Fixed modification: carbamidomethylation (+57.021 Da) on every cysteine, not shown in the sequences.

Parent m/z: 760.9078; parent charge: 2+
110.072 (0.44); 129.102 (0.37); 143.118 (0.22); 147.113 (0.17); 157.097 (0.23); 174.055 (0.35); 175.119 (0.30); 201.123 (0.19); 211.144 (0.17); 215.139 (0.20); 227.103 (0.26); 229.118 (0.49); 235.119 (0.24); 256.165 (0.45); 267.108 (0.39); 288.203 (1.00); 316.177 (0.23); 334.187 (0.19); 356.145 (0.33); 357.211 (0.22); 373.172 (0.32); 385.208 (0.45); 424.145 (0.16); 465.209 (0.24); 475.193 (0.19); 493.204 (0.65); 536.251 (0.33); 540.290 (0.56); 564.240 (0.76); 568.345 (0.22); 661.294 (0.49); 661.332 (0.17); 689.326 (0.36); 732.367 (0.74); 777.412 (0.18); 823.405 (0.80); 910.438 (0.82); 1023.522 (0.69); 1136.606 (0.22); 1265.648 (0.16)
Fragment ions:
y1: 175.119
y2: 288.203
y4: 540.290
y7: 823.405
y8: 910.438
y9: 1023.522
y10: 1136.606
y11: 1265.648
b2: 157.097
b3: 256.165
b4: 385.208
a2: 129.102
a4: 357.211
int LS: 201.123
int VE: 229.118
imm. H: 110.072
Top hit: GVVEILSPADHDIR, secure
PTMs: none; Theoretical neutral mass: 1519.7995 Da; Precursor error: +1.0 ppm; Explained intensity: 49%; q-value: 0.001; Precursor neutral mass: 1519.801 Da; Residues whose order the peaks leave open: G1-V2, P8-D10, H11-D12

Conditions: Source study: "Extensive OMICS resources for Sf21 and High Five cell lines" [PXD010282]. Species in the dataset: Spodoptera frugiperda and Trichoplusia ni. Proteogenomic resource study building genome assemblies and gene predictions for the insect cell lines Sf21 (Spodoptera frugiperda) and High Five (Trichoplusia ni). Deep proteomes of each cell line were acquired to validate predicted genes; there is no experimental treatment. The sample: strain: Sf21; material: cells; extract: tryptic peptides, high pH reversed-phase prefractionated; method: MaxQuant Andromeda peak list, HCD FTMS. The proteins underwent trypsin digestion. Note that fragments of known charge are reported as if singly charged.